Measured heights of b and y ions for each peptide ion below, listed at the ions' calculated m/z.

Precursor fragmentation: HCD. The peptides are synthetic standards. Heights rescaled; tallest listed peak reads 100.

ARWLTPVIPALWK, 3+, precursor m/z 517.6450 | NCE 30
147.113|6 "y1"
228.146|2 "b2"
307.687|34 "y5++"
314.682|10 "b5++"
333.192|17 "y2"
363.208|17 "b6++"
364.229|2 "y6++"
412.742|3 "b7++"
414.225|1 "b3"
446.276|8 "y3"
462.289|16 "y8++"
517.313|36 "y4"
517.811|8 "b9++"
527.309|13 "b4"
614.366|100 "y5"
628.357|32 "b5"
727.450|24 "y6"
824.478|59 "b7"
826.519|9 "y7"
923.571|12 "y8"
937.562|9 "b8"

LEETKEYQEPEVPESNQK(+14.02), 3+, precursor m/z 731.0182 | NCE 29
243.134|18 "b2"
289.187|1 "y2"
358.682|31 "y6++"
372.177|3 "b3"
408.217|3 "y7++"
473.224|2 "b4"
490.262|8 "y4"
511.245|2 "b8++"
521.264|21 "y9++"
575.767|4 "b9++"
601.319|2 "b5"
619.305|5 "y5"
624.293|3 "b10++"
688.814|4 "b11++"
716.357|100 "y6"
730.362|4 "b6"
815.426|13 "y7"
859.915|1 "y14++"
893.425|4 "b7"
910.439|3 "y15++"
944.468|5 "y8"
974.960|7 "y16++"
1021.484|7 "b8"
1039.482|3 "y17++"
1041.521|25 "y9"
1150.526|19 "b9"
1170.564|2 "y10"
1376.622|5 "b11"
1475.690|3 "b12"

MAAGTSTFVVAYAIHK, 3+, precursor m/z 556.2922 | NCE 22
147.113|3 "y1"
203.085|45 "b2"
274.122|11 "b3"
284.172|4 "y2"
331.143|2 "b4"
351.700|2 "y6++"
397.256|2 "y3"
401.235|4 "y7++"
450.769|2 "y8++"
468.293|4 "y4"
524.303|2 "y9++"
574.827|2 "y10++"
618.343|6 "y11++"
620.271|1 "b7"
631.356|9 "y5"
668.867|7 "y12++"
697.377|30 "y13++"
702.393|14 "y6"
732.896|100 "y14++"
767.339|4 "b8"
768.414|50 "y15++"
801.462|13 "y7"
866.408|3 "b9"
900.530|6 "y8"
1047.599|4 "y9"
1148.646|1 "y10"

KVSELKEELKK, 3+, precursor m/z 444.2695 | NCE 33
147.113|100 "y1"
228.171|11 "b2"
275.208|44 "y2"
387.740|11 "y6++"
388.292|39 "y3"
444.282|33 "y7++"
508.803|11 "y8++"
517.334|28 "y4"
552.319|89 "y9++"
557.329|17 "b5"
592.848|17 "b10++"
601.853|56 "y10++"
646.377|94 "y5"
774.472|61 "y6"
887.556|28 "y7"
943.509|6 "b8"
1016.599|11 "y8"
1056.594|11 "b9"
1103.631|6 "y9"

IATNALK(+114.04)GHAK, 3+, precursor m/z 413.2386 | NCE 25
147.113|5 "y1"
185.128|20 "b2"
218.150|7 "y2"
327.688|2 "y5++"
355.209|3 "y3"
384.230|5 "y6++"
400.219|3 "b4"
412.230|21 "y4"
419.748|10 "y7++"
471.256|5 "b5"
476.770|20 "y8++"
527.294|73 "y9++"
562.812|100 "y10++"
654.368|25 "y5"
767.452|16 "y6"
838.489|16 "y7"
952.532|7 "y8"

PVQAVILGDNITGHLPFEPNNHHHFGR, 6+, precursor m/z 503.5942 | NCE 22
325.187|21 "b3"
327.167|3 "y5++"
372.513|20 "y9+++"
379.209|3 "y3"
396.224|54 "b4"
495.293|87 "b5"
496.901|27 "y12+++"
558.266|57 "y9++"
580.282|7 "y14+++"
599.289|17 "y15+++"
608.377|62 "b6"
622.787|7 "y10++"
632.972|100 "y16+++"
653.327|3 "y5"
670.666|30 "y17+++"
696.321|11 "y11++"
708.681|30 "y18+++"
744.848|65 "y12++"
747.023|19 "y19+++"
766.030|76 "y20+++"
801.390|8 "y13++"
803.725|13 "y21+++"

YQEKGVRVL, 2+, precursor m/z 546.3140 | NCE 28
132.102|3 "y1"
231.170|2 "y2"
292.129|50 "b2"
336.232|3 "y6++"
387.271|8 "y3"
400.753|6 "y7++"
421.172|18 "b3"
431.233|11 "b7++"
464.782|17 "y8++"
480.767|7 "b8++"
486.340|3 "y4"
543.361|56 "y5"
549.267|3 "b4"
671.456|41 "y6"
705.357|3 "b6"
800.499|100 "y7"
928.557|5 "y8"

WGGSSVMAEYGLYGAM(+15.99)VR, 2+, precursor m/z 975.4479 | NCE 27
175.119|9 "y1"
244.108|4 "b2"
301.130|5 "b3"
388.162|5 "b4"
549.281|39 "y5"
574.262|15 "b6"
705.302|5 "b7"
712.345|49 "y6"
825.429|9 "y7"
882.450|63 "y8"
905.382|6 "b9"
1045.514|71 "y9"
1068.446|7 "b10"
1174.556|52 "y10"
1245.593|91 "y11"
1376.634|100 "y12"
1475.702|24 "y13"
1562.734|15 "y14"

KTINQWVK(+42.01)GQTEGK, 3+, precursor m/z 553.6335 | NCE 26
147.113|1 "y1"
204.134|7 "y2"
293.171|1 "b5++"
310.156|1 "y6++"
333.177|1 "y3"
343.234|5 "b3"
386.211|20 "b6++"
395.209|21 "y7++"
434.225|9 "y4"
435.745|1 "b7++"
444.743|9 "y8++"
457.277|3 "b4"
520.798|4 "b8++"
537.783|8 "y9++"
562.283|5 "y5"
585.336|27 "b5"
613.338|1 "b10++"
619.305|72 "y6"
771.415|39 "b6"
789.410|100 "y7"
870.483|25 "b7"
888.479|32 "y8"
1040.589|2 "b8"
1074.558|3 "y9"

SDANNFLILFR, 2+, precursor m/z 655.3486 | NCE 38
175.119|46 "y1"
203.066|57 "b2"
274.103|15 "b3"
322.187|36 "y2"
388.146|6 "b4"
435.271|76 "y3"
502.189|3 "b5"
548.355|84 "y4"
649.258|3 "b6"
661.440|100 "y5"
808.508|54 "y6"
922.551|36 "y7"
1036.594|24 "y8"
1107.631|11 "y9"

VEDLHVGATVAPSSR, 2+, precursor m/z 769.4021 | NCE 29
175.119|2 "y1"
229.118|3 "b2"
344.145|15 "b3"
446.236|18 "y4"
457.229|4 "b4"
517.273|14 "y5"
541.291|34 "y11++"
594.288|42 "b5"
597.833|19 "y12++"
616.341|7 "y6"
655.347|14 "y13++"
693.357|43 "b6"
717.389|16 "y7"
719.868|5 "y14++"
750.378|7 "b7"
788.426|10 "y8"
821.415|8 "b8"
845.448|100 "y9"
922.463|3 "b9"
944.516|45 "y10"
1021.531|4 "b10"
1081.575|15 "y11"
1092.568|8 "b11"
1309.686|2 "y13"

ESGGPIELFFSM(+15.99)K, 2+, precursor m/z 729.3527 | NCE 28
147.113|8 "y1"
217.082|8 "b2"
274.103|2 "b3"
294.148|10 "y2"
331.125|9 "b4"
381.180|44 "y3"
428.178|2 "b5"
528.249|45 "y4"
541.262|9 "b6"
564.294|60 "y9++"
592.805|12 "y10++"
621.315|11 "y11++"
664.831|8 "y12++"
670.304|6 "b7"
675.317|62 "y5"
783.388|6 "b8"
788.401|63 "y6"
917.444|100 "y7"
930.457|5 "b9"
1030.528|13 "y8"
1077.525|3 "b10"
1127.581|33 "y9"
1184.602|8 "y10"
1241.623|14 "y11"

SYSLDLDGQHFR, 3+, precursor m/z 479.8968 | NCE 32
175.119|24 "y1"
230.127|7 "y3++"
251.103|49 "b2"
322.187|33 "y2"
322.667|25 "y5++"
338.135|9 "b3"
380.180|24 "y6++"
436.722|38 "y7++"
459.246|39 "y3"
494.236|60 "y8++"
550.778|26 "y9++"
587.305|12 "y4"
594.294|53 "y10++"
644.326|97 "y5"
675.826|4 "y11++"
759.353|100 "y6"
872.437|49 "y7"
987.464|91 "y8"
1100.548|2 "y9"